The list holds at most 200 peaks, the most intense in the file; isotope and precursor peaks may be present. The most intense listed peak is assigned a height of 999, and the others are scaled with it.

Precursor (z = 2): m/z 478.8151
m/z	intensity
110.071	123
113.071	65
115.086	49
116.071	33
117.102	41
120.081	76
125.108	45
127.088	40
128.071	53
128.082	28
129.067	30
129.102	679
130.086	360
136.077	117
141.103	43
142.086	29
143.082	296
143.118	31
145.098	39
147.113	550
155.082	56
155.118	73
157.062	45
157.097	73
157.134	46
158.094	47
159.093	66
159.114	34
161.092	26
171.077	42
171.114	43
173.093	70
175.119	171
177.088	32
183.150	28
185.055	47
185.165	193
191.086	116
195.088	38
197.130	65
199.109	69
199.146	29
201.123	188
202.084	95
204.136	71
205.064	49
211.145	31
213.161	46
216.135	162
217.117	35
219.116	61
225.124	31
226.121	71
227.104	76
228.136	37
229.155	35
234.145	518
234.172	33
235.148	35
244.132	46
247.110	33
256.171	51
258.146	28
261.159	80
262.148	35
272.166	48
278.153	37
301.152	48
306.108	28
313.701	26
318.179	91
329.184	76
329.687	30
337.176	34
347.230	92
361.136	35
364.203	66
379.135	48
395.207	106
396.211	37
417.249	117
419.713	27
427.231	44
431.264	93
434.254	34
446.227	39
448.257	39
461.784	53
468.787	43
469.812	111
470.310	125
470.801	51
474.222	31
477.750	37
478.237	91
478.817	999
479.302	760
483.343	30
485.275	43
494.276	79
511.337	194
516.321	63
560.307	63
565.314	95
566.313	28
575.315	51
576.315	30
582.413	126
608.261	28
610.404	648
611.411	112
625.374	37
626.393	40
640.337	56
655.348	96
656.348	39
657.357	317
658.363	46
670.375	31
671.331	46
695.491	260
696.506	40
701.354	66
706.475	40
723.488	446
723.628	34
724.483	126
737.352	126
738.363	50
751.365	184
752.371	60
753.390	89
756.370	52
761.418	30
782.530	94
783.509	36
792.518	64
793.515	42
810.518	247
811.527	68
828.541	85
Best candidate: QRLLVLSK (favoured)
Marked peaks: 478.817 is p^2+; 129.102 is y1-H2O; 610.404 is b5; 147.113 is y1; 234.145 is y2; 723.488 is b6; 130.086 is y1-NH3; 695.491 is a6; 810.518 is b7; 511.337 is b4; 216.135 is y2-H2O; 582.413 is a5; 470.310 is p-H2O^2+ iso1; 611.411 is b5 iso1; 469.812 is p-H2O^2+; 782.530 is a7; 347.230 is y3; 811.527 is b7 iso1; 792.518 is b7-H2O; 256.171 is b4^2+; 793.515 is b7-H2O iso1; 217.117 is y2-NH3; 235.148 is y2 iso1; 483.343 is a4

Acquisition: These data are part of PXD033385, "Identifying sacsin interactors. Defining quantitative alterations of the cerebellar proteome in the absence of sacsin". The study covers Homo sapiens and Mus musculus. Experimental condition: strain: C57BL/6; material: cerebellum; genotype: wild type; extract: whole tissue lysate (8 M urea); method: Orbitrap Exploris 480. Protein digestion was performed with trypsin. The technique used to fragment the peptides was HCD.